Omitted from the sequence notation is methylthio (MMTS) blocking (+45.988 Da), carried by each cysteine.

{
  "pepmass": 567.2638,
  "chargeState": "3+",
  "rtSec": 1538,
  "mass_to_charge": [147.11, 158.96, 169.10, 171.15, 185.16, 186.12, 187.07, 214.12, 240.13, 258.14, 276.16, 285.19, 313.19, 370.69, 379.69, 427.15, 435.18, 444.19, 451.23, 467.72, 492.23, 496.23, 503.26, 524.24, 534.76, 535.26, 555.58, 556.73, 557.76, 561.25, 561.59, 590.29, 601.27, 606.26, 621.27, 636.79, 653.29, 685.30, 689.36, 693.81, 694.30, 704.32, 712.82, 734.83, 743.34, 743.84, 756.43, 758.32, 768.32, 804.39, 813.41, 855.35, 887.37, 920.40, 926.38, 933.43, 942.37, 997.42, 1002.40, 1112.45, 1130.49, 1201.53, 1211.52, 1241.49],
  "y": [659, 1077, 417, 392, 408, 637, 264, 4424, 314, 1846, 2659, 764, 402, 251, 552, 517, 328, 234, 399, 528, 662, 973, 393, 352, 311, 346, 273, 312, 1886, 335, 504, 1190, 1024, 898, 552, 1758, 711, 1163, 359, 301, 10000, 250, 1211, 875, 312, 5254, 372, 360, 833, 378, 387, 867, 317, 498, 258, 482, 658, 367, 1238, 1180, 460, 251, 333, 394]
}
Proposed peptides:
1. GGVVN(+0.98)AAKDEHETDEK: 99%
PTMs: deamidation on N5; Calculated mass: 1698.7697 Da; Backbone bonds with an ion: 11 of 15; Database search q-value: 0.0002; Residues the ladder does not order: G1-V3, E10-H11, T13-D14
Ions assigned:
147.11 y1
186.12 a3
187.07 int. N(+0.98)A
214.12 b3
258.14 y2-H2O
276.16 y2
285.19 a4
313.19 b4
435.18 y7-H2O 2+
444.19 y7 2+
492.23 y4
496.23 y13 3+
561.59 p-NH3 3+
601.27 y10 2+
621.27 y5
636.79 y11 2+
685.30 y12-H2O 2+
694.30 y12 2+
712.82 b14 2+
734.83 y13-H2O 2+
743.84 y13 2+
813.41 b9
887.37 y7
1002.40 y8
1130.49 y9
1201.53 y10

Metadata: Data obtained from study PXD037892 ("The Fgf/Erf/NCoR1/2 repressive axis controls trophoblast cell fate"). The material is from Mus musculus. Recorded for this sample: strain: TSGFP trophoblast stem cell line; material: trophoblast stem cells; genotype: Tbl1x-3xFlag overexpression; treatment: PD0325901; dose: 3 µM; extract: anti-FLAG co-immunoprecipitation of nuclear extract, on-bead digest; method: Orbitrap Fusion Lumos. Digestion: trypsin. Fragmentation was done with HCD.